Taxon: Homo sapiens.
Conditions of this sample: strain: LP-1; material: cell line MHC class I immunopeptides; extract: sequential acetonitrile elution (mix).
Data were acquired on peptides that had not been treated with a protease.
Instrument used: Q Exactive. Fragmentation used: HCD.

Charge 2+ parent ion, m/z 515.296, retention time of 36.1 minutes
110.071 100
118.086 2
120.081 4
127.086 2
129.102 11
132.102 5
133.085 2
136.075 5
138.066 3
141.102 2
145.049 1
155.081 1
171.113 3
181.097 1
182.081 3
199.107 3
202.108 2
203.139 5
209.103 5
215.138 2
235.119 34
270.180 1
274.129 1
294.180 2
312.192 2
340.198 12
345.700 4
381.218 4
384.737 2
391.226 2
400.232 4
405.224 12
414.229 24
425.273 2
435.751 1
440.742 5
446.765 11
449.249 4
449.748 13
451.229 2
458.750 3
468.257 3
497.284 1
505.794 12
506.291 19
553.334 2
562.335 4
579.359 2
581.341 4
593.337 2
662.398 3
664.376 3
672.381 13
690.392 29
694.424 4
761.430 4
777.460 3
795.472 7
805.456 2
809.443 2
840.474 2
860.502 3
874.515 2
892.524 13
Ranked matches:
* HPTLLQHAL, 99%
Share of listed intensity explained: 81%
Cleavages seen: 8 of 8
Protein match: GATOR1 complex protein NPRL3 (NPRL3, Q12980)
Residues: 96-104
Fragment matches: H immonium at 110.071; y1 at 132.102; int(PT-28) at 171.113; int(PT-18) at 181.097; int(PT) at 199.107; y2 at 203.139; int(HA) at 209.103; int(TL) at 215.138; b2 at 235.119; int(PTL-18) at 294.180; int(PTL) at 312.192; y3 at 340.198; b6^2+ at 345.700; b7-18^2+ at 405.224; b7^2+ at 414.229; int(PTLL) at 425.273; b8-18^2+ at 440.742; y8^2+ at 446.765; b4 at 449.249; b8^2+ at 449.748; y4-17 at 451.229; y4 at 468.257; p-18^2+ at 506.291; int(PTLLQ) at 553.334; b5 at 562.335; y5 at 581.341; a6 at 662.398; b6-18 at 672.381; b6 at 690.392; y6 at 694.424; y7-18 at 777.460; y7 at 795.472; b7-18 at 809.443; y8-18 at 874.515; y8 at 892.524